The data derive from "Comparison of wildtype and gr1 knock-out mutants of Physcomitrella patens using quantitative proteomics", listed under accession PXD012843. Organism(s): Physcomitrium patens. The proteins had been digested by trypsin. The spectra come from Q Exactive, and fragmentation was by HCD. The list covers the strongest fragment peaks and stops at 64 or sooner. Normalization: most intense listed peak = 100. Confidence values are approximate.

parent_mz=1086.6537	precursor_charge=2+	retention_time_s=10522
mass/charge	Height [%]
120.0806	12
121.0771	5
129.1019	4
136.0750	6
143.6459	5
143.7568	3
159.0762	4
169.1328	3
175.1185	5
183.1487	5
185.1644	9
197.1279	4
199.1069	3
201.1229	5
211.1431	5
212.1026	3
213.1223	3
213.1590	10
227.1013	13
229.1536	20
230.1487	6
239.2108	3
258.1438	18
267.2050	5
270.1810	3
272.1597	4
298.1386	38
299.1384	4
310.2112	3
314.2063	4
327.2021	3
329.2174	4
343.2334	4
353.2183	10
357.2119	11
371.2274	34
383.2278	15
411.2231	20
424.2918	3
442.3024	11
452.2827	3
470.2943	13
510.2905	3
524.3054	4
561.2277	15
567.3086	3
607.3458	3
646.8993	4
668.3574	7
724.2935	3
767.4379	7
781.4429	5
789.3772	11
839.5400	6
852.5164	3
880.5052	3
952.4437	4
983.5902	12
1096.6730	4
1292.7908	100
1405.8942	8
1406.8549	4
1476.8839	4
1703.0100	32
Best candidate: IVTGVPEAIPVIGSPLVEILR (firm)
Modifications: none
Calculated mass: 2171.2929 Da
Error: -0.0 ppm
Bond coverage: 10 of 20
Precursor neutral mass: 2171.293 Da
Order not shown by the fragments: I1-V2, P6-A8, P10-V11, G13-S14, P15-L20
Ions assigned: 175.1185 y1; 839.5400 y7; 983.5902 y9; 1096.6730 y10; 1292.7908 y12; 646.8993 y12++; 1405.8942 y13; 1703.0100 y16; 213.1590 b2; 314.2063 b3; 371.2274 b4; 470.2943 b5; 767.4379 b8; 880.5052 b9; 353.2183 b4-H2O; 452.2827 b5-H2O; 185.1644 a2; 343.2334 a4; 442.3024 a5; 852.5164 a9; 159.0762 internal TG; 169.1328 internal VP-CO; 183.1487 internal IP-CO; 197.1279 internal VP; 199.1069 internal PE-CO; 201.1229 internal VT; 211.1431 internal IP; 227.1013 internal PE; 258.1438 internal VTG; 270.1810 internal VIG; 298.1386 internal PEA; 310.2112 internal IPV; 357.2119 internal VTGV; 411.2231 internal PEAI; 607.3458 internal PEAIPV